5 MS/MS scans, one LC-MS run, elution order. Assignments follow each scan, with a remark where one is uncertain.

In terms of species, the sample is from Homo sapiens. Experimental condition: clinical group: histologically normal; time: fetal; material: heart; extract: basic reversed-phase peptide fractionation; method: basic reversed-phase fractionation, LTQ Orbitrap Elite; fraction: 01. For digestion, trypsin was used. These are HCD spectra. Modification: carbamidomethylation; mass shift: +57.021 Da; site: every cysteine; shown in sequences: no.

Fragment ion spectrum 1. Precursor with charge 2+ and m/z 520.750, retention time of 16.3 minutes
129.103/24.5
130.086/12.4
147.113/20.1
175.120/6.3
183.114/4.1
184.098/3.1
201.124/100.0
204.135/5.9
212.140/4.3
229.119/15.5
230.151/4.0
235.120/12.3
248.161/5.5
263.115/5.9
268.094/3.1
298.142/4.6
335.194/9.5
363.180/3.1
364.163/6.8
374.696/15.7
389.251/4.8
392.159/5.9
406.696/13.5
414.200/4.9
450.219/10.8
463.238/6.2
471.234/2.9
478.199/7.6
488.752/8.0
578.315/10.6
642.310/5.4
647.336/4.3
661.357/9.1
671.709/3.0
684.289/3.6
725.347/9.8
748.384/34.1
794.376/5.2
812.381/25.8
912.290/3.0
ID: DLSM(+15.99)KDSTK
Match probability: 99%
Mods: oxidation on M4
Cleavages seen: 8 of 8
Protein match: Titin (TTN, Q8WZ42)
Explained peaks: 129.103 = y1-H2O; 130.086 = y1-NH3; 147.113 = y1; 201.124 = a2; 229.119 = b2; 230.151 = y2-H2O; 248.161 = y2; 298.142 = b3-H2O; 335.194 = y3; 363.180 = y6++; 374.696 = y7-CH4SO++; 406.696 = y7++; 450.219 = y4; 463.238 = y8++; 478.199 = int SM(+15.99)KD; 488.752 = prec-CH4SO++; 578.315 = y5; 642.310 = b6-CH4SO; 661.357 = y6-CH4SO; 725.347 = y6; 748.384 = y7-CH4SO; 794.376 = y7-H2O; 812.381 = y7

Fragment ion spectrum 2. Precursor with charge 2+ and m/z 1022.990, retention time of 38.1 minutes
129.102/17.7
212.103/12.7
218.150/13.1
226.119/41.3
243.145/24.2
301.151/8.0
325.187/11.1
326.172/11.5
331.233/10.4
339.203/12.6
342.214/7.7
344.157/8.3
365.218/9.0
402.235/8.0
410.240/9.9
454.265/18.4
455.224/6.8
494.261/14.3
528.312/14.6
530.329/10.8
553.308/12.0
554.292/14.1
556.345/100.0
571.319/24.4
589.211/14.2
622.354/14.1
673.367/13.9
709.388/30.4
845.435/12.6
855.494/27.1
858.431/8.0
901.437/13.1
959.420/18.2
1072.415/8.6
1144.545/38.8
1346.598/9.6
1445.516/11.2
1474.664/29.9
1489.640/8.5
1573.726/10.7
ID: (+43.01)-SVNKVGASDPSDSSDPQIAK
Match probability: 90%
Mods: carbamylation on the N-terminus
Cleavages seen: 9 of 19
Protein match: Titin (TTN, Q8WZ42)
Explained peaks: 129.102 = y1-H2O; 212.103 = b2-H2O; 218.150 = y2; 226.119 = int PQ; 243.145 = int NK; 331.233 = y3; 339.203 = int PQI; 342.214 = int VNK; 344.157 = b3; 410.240 = int PQIA; 455.224 = b4-NH3; 553.308 = b5-H2O; 554.292 = b5-NH3; 556.345 = y5; 571.319 = b5; 589.211 = int PSDSSD; 845.435 = y8; 901.437 = b9; 1144.545 = y11; 1346.598 = y13; 1474.664 = y15; 1489.640 = b15; 1573.726 = y16

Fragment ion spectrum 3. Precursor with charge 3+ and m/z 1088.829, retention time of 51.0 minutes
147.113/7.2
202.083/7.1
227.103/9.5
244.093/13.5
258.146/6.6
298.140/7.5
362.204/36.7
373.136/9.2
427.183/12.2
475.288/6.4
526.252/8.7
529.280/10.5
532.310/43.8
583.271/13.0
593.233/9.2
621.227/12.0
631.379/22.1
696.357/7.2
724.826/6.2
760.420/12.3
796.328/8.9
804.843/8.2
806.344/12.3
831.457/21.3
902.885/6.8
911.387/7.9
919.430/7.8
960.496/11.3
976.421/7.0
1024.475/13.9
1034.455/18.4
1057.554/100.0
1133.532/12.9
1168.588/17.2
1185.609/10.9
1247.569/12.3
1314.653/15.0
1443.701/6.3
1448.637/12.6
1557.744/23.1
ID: (-17.03)-QEENHGKLDVNSNCVNEEQPEAEVGISQK
Match probability: 99%
Mods: cyclisation to pyroglutamate on the N-terminus
Cleavages seen: 21 of 28
Protein match: Ankyrin repeat and MYND domain-containing protein 2 (ANKMY2, Q8IV38)
Explained peaks: 147.113 = y1; 202.083 = int NS; 227.103 = int PE; 244.093 = int EN; 258.146 = y2-NH3; 298.140 = int PEA; 362.204 = y3; 373.136 = int EEN; 427.183 = int PEAE; 475.288 = y4; 526.252 = int PEAEV; 529.280 = y10++; 532.310 = y5; 583.271 = int PEAEVG; 593.233 = a5; 621.227 = b5; 631.379 = y6; 724.826 = b13++; 760.420 = y7; 796.328 = b14-NH3++; 804.843 = b14++; 806.344 = b7; 831.457 = y8; 902.885 = b16-NH3++; 911.387 = b16++; 919.430 = b8; 960.496 = y9; 1034.455 = b9; 1057.554 = y10; 1133.532 = b10; 1168.588 = y11-NH3; 1185.609 = y11; 1247.569 = b11; 1314.653 = y12; 1443.701 = y13; 1448.637 = b13; 1557.744 = y14

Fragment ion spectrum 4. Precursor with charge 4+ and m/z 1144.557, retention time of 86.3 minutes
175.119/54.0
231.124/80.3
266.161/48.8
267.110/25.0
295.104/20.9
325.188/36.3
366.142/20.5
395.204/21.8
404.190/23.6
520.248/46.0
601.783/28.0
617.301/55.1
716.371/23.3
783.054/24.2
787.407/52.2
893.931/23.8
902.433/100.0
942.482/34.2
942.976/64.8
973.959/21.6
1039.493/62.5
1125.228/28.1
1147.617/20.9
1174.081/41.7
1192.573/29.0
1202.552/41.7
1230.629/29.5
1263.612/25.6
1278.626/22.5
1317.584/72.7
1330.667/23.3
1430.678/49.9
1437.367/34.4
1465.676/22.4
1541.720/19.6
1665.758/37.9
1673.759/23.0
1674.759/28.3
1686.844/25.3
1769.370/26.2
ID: KHEAFESDLAAHQDRVEQIAAIAQELNELDYHDAVNVNDR picked at isotope +1
Match probability: 90%
Mods: none
Cleavages seen: 16 of 39
Protein match: Alpha-actinin-2 (ACTN2, P35609)
Explained peaks: 175.119 = y1; 266.161 = b2; 267.110 = int HE; 395.204 = b3; 404.190 = y3; 520.248 = y9++; 601.783 = y10++; 617.301 = y5; 716.371 = y6; 783.054 = b21+++; 787.407 = y7; 893.931 = y15++; 902.433 = y8; 973.959 = b17-NH3++; 1039.493 = y9; 1174.081 = b21++; 1202.552 = y10; 1230.629 = b22++; 1317.584 = y11; 1430.678 = y12; 1673.759 = y14; 1674.759 = y14 M+1; 1686.844 = b30++

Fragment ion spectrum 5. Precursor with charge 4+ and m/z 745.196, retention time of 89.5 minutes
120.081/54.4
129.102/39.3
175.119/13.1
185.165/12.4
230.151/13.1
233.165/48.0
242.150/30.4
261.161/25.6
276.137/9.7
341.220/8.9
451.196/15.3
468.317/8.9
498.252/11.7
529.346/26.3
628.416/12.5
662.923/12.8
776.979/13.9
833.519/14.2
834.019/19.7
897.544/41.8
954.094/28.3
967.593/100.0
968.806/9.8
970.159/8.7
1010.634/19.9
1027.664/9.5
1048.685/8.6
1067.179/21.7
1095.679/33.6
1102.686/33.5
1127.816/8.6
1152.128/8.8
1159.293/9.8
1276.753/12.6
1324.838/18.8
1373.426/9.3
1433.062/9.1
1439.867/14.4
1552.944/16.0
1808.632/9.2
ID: IFQNNGVALLLQLLDTKKPELVLAAVR picked at isotope +1
Match probability: 80%
Runners-up: IFQNN(+0.98)GVALLLQLLDTKKPELVLAAVR (confidence 5%)
Protein match: Protein unc-45 homolog B (UNC45B, Q8IWX7)
Explained peaks for the first candidate: 120.081 = immonium F; 175.119 = y1; 230.151 = int TK; 233.165 = a2; 242.150 = int LQ; 261.161 = b2; 276.137 = int FQ; 341.220 = int GVAL; 468.317 = int LLLQ; 529.346 = y5; 628.416 = y6; 662.923 = y12++; 776.979 = y14++; 833.519 = y15++; 834.019 = y15++ M+1; 897.544 = y16++; 954.094 = y17++; 967.593 = y9; 1010.634 = y18++; 1067.179 = y19++; 1095.679 = y10; 1102.686 = y20++; 1324.838 = y12; 1439.867 = y13; 1552.944 = y14